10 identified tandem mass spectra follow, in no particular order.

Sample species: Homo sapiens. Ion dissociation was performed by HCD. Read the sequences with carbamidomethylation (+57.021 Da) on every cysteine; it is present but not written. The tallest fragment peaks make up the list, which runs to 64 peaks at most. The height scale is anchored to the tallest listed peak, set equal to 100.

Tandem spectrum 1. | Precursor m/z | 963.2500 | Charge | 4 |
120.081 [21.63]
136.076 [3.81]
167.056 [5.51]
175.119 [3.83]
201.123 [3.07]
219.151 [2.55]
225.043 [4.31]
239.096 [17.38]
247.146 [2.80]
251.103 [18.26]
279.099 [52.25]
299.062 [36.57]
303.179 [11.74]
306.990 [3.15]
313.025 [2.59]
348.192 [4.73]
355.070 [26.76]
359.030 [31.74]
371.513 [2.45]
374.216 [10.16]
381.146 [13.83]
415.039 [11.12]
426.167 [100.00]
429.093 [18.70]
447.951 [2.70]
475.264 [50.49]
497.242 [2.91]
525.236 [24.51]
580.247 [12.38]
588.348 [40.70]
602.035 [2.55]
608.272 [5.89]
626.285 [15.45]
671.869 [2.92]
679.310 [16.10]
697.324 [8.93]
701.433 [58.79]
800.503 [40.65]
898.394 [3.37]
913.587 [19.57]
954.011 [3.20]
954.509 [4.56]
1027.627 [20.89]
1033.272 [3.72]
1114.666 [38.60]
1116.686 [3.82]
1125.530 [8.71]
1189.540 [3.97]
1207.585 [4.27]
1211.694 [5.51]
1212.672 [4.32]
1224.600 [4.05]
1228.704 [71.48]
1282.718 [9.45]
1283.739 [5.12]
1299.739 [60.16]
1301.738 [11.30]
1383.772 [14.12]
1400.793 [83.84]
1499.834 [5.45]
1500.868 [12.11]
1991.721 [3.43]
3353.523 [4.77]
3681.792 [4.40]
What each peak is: y1 (175.119), y3 (303.179), y4 (374.216), y5 (475.264), y6 (588.348), y7 (701.433), y8 (800.503), y9 (913.587), y10 (1027.627), y11 (1114.666), y12 (1228.704), y13 (1299.739), y14 (1400.793), y13-NH3 (1282.718), y14-NH3 (1383.772), y18-H2O^2+ (954.011), internal VT (201.123), internal FV-CO (219.151), internal FV (247.146), internal DY-CO (251.103), internal DY (279.099), internal FVT (348.192), internal DYF (426.167), internal DYFV (525.236), immonium F (120.081), immonium Y (136.076), y18-H2O^2+ 13C (954.509)
Best candidate: LQHGSPFTKMPNIVCSKDYFVTANSNLVIITAGAR
ID confidence: highly likely, 90%
Mods: only the fixed ones
Elemental formula: C171H273N47O50S2
Mass error: +0.1 ppm
Explained intensity: 70%

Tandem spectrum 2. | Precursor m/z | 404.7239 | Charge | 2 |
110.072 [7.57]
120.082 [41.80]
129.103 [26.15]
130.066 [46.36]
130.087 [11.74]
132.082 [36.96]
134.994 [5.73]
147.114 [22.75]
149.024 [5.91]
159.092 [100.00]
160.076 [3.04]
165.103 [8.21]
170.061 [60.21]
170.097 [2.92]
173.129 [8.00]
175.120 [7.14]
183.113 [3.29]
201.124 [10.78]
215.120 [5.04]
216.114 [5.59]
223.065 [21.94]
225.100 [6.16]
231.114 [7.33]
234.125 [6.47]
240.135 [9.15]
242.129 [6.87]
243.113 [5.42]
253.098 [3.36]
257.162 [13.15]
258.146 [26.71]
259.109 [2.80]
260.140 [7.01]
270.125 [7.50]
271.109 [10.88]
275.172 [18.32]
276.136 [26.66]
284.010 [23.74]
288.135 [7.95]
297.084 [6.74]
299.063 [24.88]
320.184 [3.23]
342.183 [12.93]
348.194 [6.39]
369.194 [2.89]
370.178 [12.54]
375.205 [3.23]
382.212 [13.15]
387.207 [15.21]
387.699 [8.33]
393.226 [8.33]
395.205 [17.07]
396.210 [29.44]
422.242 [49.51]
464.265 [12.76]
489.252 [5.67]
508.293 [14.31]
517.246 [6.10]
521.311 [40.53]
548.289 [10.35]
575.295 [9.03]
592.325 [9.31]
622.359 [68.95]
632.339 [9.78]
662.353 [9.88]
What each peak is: y1 (147.114), y2 (275.172), y3 (422.242), y4 (521.311), y5 (622.359), b2 (288.135), b3 (387.207), y1-H2O (129.103), y1-NH3 (130.087), y2-H2O (257.162), y2-NH3 (258.146), b2-H2O (270.125), b3-H2O (369.194), a2 (260.140), parent-NH3^2+ (396.210), internal TV-CO (173.129), internal TV-H2O (183.113), internal TV (201.124), internal FQ (276.136), internal TVF (348.194), internal VFQ (375.205), immonium F (120.082), immonium W (159.092)
Best candidate: WTVFQK
ID confidence: almost certain, 99%
Mods: none
Elemental formula: C40H57N9O9
Mass error: +6.6 ppm
Explained intensity: 53%

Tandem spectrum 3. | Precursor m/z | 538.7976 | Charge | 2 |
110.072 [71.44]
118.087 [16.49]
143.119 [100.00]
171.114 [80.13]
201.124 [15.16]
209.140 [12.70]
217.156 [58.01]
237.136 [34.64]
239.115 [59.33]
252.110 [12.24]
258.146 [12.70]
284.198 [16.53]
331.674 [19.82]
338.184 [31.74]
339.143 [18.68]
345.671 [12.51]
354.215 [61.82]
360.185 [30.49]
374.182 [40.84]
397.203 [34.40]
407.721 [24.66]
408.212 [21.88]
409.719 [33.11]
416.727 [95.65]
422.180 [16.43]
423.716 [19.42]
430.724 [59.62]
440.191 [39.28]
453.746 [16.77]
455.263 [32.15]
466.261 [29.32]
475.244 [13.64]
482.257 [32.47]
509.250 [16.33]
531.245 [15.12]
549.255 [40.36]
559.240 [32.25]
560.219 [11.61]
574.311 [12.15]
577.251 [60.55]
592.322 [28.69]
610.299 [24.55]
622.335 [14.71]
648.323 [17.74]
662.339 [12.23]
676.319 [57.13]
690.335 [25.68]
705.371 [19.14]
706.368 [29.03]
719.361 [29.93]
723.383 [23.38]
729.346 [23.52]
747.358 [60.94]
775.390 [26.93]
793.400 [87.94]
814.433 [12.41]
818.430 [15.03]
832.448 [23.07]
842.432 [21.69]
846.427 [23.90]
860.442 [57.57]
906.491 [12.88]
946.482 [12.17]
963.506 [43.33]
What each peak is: y1 (118.087), y2 (217.156), y3 (354.215), y4 (455.263), y5 (592.322), y6 (706.368), y7 (793.400), y7^2+ (397.203), y8 (906.491), y8^2+ (453.746), y9 (963.506), y9^2+ (482.257), b2 (171.114), b3 (284.198), b6 (622.335), b7 (723.383), b8 (860.442), b8^2+ (430.724), y5-H2O (574.311), y7-H2O (775.390), y9-NH3 (946.482), b7-H2O (705.371), b8-H2O (842.432), a2 (143.119), a8 (832.448), internal IS (201.124), internal HV-CO (209.140), internal HV (237.136), internal HT (239.115), internal NH (252.110), internal GIS (258.146), internal THV (338.184), internal SNH (339.143), internal SNHT (440.191), internal HTHV (475.244), immonium H (110.072)
Best candidate: LGISNHTHVV
ID confidence: almost certain, 99%
Mods: none
Elemental formula: C47H77N15O14
Mass error: +3.0 ppm
Explained intensity: 60%

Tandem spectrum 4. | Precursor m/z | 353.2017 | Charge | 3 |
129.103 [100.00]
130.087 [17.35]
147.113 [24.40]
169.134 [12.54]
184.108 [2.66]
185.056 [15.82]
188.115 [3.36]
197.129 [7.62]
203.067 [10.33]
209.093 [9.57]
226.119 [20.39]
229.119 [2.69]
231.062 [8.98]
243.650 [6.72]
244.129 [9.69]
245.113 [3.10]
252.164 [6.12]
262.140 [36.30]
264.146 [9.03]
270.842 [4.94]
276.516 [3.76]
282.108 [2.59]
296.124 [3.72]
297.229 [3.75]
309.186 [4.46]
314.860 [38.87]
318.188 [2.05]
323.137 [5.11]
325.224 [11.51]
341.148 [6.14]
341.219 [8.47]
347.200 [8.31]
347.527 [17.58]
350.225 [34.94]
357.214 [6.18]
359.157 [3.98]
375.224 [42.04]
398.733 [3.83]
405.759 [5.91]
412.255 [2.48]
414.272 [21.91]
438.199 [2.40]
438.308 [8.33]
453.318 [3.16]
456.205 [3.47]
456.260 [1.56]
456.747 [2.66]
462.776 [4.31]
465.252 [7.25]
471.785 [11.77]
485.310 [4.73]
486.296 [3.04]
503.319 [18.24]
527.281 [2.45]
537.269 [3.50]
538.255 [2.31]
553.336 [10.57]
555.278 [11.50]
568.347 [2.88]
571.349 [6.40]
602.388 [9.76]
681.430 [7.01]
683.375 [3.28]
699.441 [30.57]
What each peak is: y1 (147.113), y2 (262.140), y3 (375.224), y3^2+ (188.115), y4 (503.319), y4^2+ (252.164), y5 (602.388), y6 (699.441), y6^2+ (350.225), y7^2+ (414.272), y7^3+ (276.516), y8^2+ (471.785), y8^3+ (314.860), b2 (231.062), b3 (359.157), b4 (456.205), b5 (555.278), b6 (683.375), b7^2+ (398.733), y1-H2O (129.103), y1-NH3 (130.087), y2-H2O (244.129), y2-NH3 (245.113), y3-H2O (357.214), y4-H2O (485.310), y4-NH3 (486.296), y4-NH3^2+ (243.650), y6-H2O (681.430), y6-H2O^2+ (341.219), y7-NH3^2+ (405.759), y8-H2O^2+ (462.776), b3-H2O (341.148), b4-H2O (438.199), b5-H2O (537.269), b5-NH3 (538.255), a2 (203.067), a5 (527.281), parent-H2O^3+ (347.200), parent-NH3^3+ (347.527), internal PV-CO (169.134), internal PV (197.129), internal ID (229.119), internal KPV (325.224), internal PVKI (438.308), internal KPVK (453.318), internal PVKID (553.336)
Best candidate: DDKPVKIDK
ID confidence: almost certain, 99%
Mods: none
Elemental formula: C46H80N12O16
Mass error: +1.6 ppm
Explained intensity: 85%

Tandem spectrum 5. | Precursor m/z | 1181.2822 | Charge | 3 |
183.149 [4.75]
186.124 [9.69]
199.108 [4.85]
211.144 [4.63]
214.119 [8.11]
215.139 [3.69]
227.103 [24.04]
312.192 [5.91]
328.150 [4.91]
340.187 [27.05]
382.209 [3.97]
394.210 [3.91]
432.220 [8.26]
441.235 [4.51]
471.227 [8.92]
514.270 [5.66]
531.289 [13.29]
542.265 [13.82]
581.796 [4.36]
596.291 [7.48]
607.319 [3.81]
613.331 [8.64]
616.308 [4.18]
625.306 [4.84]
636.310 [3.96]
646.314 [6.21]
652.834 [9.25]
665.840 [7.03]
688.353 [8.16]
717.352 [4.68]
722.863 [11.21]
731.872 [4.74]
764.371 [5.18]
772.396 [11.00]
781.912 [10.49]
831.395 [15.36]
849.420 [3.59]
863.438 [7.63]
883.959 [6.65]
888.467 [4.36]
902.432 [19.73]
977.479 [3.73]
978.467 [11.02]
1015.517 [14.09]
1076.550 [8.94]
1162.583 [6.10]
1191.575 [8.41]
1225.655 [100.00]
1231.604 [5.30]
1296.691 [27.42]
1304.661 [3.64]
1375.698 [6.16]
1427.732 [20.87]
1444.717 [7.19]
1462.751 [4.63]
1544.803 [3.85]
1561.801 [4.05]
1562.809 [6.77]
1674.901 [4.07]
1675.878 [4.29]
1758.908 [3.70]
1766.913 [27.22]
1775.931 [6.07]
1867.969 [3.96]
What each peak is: y3 (432.220), y4 (531.289), y5 (646.314), y6 (717.352), y7 (831.395), y8 (902.432), y9 (1015.517), y11 (1225.655), y11^2+ (613.331), y12 (1296.691), y13 (1427.732), y16 (1766.913), y16^2+ (883.959), y17 (1867.969), b2 (214.119), b4 (382.209), b7 (607.319), b10 (849.420), b11 (977.479), b12 (1076.550), b13 (1191.575), b14 (1304.661), b15 (1375.698), b17 (1561.801), b19 (1775.931), b16-H2O (1444.717), b19-NH3 (1758.908), a2 (186.124), internal PI-CO (183.149), internal TP (199.108), internal PI (211.144), internal LT (215.139), internal PE (227.103), internal LTP (312.192), internal TPE (328.150), internal PEI (340.187), internal PAGPA (394.210), internal LTPE (441.235), internal PEIM (471.227), internal PEIMA (542.265), b17 13C (1562.809)
Best candidate: NVPAGPAGGQQVDLASVLTPEIMAPILANADVQER
ID confidence: almost certain, 99%
Mods: none
Elemental formula: C153H253N43O51S
Mass error: +0.0 ppm
Explained intensity: 76%

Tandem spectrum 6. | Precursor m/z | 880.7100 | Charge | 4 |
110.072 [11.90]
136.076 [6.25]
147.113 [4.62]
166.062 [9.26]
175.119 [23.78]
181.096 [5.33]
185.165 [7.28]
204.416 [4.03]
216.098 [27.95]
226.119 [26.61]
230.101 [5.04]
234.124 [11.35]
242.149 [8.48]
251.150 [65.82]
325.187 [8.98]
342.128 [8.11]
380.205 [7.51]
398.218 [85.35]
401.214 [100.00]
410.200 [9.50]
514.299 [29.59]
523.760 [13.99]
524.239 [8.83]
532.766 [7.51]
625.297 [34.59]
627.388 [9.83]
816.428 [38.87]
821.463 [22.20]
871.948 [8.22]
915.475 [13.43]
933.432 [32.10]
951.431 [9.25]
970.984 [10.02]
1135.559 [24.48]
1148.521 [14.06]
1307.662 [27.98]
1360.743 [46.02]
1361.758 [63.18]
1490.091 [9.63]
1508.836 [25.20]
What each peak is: y1 (175.119), y3 (401.214), y4 (514.299), y5 (627.388), y7 (821.463), y11 (1307.662), y14^2+ (816.428), y16^2+ (915.475), b2 (216.098), b4 (410.200), b6 (625.297), y17-NH3^2+ (970.984), b11-H2O (1148.521), internal QP (226.119), internal LQ (242.149), internal HL (251.150), internal PQV (325.187), internal PED (342.128), immonium H (110.072)
Best candidate: SQPPSQPEDLSLAVLQPTPQVTQEQGHLLPER
ID confidence: highly likely, 90%
Mods: none
Elemental formula: C153H247N43O52
Mass error: +2.9 ppm
Explained intensity: 55%

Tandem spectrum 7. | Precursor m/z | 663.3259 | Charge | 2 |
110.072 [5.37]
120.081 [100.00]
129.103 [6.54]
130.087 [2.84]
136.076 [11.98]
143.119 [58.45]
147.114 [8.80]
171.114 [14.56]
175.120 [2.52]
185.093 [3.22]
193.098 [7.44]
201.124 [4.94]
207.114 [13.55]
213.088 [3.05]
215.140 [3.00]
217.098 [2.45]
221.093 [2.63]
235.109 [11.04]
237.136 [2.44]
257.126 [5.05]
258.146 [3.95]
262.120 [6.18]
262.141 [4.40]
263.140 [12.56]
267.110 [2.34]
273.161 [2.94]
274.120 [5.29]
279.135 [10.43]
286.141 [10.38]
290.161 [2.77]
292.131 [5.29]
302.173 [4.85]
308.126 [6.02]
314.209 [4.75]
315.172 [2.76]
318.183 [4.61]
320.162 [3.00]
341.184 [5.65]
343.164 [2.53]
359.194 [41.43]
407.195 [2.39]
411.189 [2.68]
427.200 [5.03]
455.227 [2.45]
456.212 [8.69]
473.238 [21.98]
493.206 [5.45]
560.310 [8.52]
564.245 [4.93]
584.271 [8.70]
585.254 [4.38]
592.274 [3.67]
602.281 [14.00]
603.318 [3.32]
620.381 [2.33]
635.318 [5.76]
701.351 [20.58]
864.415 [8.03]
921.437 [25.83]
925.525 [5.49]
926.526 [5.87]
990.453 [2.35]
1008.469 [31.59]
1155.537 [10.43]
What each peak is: y1 (147.114), y2 (262.141), y3 (359.194), y4 (473.238), y5 (602.281), y6 (701.351), y7 (864.415), y8 (921.437), y9 (1008.469), y10 (1155.537), b2 (171.114), b3 (318.183), y1-H2O (129.103), y1-NH3 (130.087), y3-H2O (341.184), y4-H2O (455.227), y4-NH3 (456.212), y5-H2O (584.271), y5-NH3 (585.254), y9-H2O (990.453), a2 (143.119), internal PD-CO (185.093), internal GY-CO (193.098), internal FS-CO (207.114), internal PD (213.088), internal FS-H2O (217.098), internal GY (221.093), internal FS (235.109), internal YV (263.140), internal FSG-H2O (274.120), internal FSG (292.131), internal SGY (308.126), internal GYV (320.162), internal VEN (343.164), internal SGYV (407.195), immonium F (120.081), immonium Y (136.076)
Best candidate: GIFSGYVENPDK
ID confidence: almost certain, 99%
Mods: none
Elemental formula: C60H88N14O20
Mass error: +5.5 ppm
Explained intensity: 80%

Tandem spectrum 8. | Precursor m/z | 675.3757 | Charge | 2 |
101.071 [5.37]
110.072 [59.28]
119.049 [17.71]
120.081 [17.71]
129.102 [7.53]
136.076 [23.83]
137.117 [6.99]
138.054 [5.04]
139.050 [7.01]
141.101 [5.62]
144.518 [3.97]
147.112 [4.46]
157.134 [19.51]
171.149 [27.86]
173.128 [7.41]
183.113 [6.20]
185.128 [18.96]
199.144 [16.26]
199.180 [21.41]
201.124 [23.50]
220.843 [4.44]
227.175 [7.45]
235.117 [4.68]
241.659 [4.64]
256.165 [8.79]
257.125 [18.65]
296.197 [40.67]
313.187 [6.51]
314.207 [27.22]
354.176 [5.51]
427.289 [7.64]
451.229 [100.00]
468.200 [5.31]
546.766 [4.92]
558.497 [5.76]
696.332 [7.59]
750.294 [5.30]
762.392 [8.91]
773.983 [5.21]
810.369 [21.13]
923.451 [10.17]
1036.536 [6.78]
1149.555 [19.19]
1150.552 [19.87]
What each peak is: y2 (257.125), y3 (354.176), y4 (451.229), y7 (696.332), y8 (810.369), y9 (923.451), y10 (1036.536), b2 (201.124), b3 (314.207), b4 (427.289), b2-H2O (183.113), b3-H2O (296.197), a2 (173.128), internal II-CO (199.180), internal II (227.175), internal PH (235.117), immonium H (110.072)
Best candidate: ISIIINSSAPPHT
ID confidence: almost certain, 99%
Mods: none
Elemental formula: C60H100N16O19
Mass error: +1.3 ppm
Explained intensity: 57%

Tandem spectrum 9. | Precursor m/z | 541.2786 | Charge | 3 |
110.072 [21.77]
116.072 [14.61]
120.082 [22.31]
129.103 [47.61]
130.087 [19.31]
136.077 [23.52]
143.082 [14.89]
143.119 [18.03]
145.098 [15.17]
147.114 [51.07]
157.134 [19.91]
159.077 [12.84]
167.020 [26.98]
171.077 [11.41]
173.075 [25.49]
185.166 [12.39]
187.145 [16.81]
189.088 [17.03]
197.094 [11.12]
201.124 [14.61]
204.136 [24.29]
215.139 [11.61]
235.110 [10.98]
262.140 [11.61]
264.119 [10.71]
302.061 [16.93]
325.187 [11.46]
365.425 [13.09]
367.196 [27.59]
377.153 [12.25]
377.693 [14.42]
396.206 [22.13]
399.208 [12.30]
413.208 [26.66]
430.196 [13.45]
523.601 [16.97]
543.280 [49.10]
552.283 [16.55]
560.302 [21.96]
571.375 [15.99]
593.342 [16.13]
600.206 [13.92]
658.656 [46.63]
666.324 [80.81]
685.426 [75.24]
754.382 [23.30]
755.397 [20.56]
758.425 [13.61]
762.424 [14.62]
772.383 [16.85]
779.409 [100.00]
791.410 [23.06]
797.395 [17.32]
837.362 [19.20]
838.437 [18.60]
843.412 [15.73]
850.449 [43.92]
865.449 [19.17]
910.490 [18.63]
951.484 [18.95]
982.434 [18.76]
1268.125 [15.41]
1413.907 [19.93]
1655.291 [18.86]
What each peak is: y1 (147.114), y2 (204.136), y3 (367.196), y5 (552.283), y6 (666.324), y7 (779.409), y8 (850.449), y9 (951.484), b4 (430.196), b5 (543.280), b7 (772.383), b8 (843.412), y1-H2O (129.103), y1-NH3 (130.087), b7-H2O (754.382), b7-H2O^2+ (377.693), b8-H2O^2+ (413.208), a2 (159.077), immonium Y (136.077)
Best candidate: GEKDIQTALNNAYGK
ID confidence: almost certain, 99%
Mods: none
Elemental formula: C69H112N20O25
Mass error: +2.0 ppm
Explained intensity: 43%

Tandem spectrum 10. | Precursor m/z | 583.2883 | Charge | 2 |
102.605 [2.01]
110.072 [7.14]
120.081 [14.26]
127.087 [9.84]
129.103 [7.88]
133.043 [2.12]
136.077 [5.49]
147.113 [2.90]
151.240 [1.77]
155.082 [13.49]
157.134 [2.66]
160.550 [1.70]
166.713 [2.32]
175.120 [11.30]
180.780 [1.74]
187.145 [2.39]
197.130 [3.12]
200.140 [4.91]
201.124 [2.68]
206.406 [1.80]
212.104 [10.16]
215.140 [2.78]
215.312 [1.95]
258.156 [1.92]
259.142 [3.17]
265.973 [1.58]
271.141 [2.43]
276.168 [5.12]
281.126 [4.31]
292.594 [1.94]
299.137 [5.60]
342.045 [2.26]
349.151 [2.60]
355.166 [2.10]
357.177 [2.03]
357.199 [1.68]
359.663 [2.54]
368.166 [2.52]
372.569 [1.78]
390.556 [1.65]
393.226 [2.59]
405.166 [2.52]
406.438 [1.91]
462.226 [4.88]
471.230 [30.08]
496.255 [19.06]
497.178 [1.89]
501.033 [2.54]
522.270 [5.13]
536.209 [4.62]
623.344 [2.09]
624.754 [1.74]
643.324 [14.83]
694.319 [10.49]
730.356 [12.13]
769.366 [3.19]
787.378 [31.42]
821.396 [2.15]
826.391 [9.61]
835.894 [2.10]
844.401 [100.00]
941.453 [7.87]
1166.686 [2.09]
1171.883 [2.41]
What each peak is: y1 (175.120), y2 (276.168), y4 (496.255), y5 (643.324), y6 (730.356), y7 (787.378), y8 (844.401), y9 (941.453), y9^2+ (471.230), y2-H2O (258.156), y2-NH3 (259.142), y7-H2O (769.366), y8-H2O (826.391), y9-H2O^2+ (462.226), a2 (197.130), internal PG-CO (127.087), internal PG (155.082), internal PGG (212.104), internal PGGS (299.137), internal GGSF (349.151), internal FGY (368.166), immonium F (120.081), immonium Y (136.077)
Best candidate: (pyro)-QLPGGSFGYTR
ID confidence: almost certain, 99%
Mods: cyclisation to pyroglutamate on the N-terminus
Elemental formula: C53H76N14O16
Mass error: +4.9 ppm
Explained intensity: 73%